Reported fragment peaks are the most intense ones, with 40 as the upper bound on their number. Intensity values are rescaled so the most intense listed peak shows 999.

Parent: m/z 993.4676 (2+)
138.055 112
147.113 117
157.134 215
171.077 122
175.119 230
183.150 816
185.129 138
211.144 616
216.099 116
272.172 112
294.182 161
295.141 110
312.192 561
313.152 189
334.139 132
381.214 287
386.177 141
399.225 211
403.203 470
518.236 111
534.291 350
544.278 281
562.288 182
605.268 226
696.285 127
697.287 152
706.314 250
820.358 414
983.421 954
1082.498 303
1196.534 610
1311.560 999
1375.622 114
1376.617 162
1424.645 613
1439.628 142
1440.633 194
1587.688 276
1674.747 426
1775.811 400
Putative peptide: PLTSYIDNVYNTSDNNR - 99%
Modifications: none; Precursor mass error: +4.0 ppm; Matched intensity: 82%; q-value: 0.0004; Protein match: Apoptosis-linked gene 2-interacting protein X 1 (alx-1, P34552); Species: Caenorhabditis elegans; Neutral mass: 1984.921 Da
Explained peaks: y1 = 175.119; a2 = 183.150; b2 = 211.144; NT internal = 216.099; b3-H2O = 294.182; b3 = 312.192; b4-H2O = 381.214; y3-NH3 = 386.177; b4 = 399.225; y3 = 403.203; y4 = 518.236; a5 = 534.291; b5-H2O = 544.278; b5 = 562.288; y5 = 605.268; y6 = 706.314; y7 = 820.358; y8 = 983.421; y9 = 1082.498; y10 = 1196.534; y11 = 1311.560; y12 = 1424.645; y13 = 1587.688; y14 = 1674.747; y15 = 1775.811

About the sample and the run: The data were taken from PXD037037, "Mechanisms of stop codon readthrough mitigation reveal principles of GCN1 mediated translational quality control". Organisms in this study: Caenorhabditis elegans and Homo sapiens. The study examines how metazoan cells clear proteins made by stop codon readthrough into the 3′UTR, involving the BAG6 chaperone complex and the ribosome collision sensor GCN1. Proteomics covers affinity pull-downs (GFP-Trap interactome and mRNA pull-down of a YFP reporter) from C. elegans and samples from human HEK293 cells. Cleaved with trypsin. Setup: Q Exactive HF, HCD.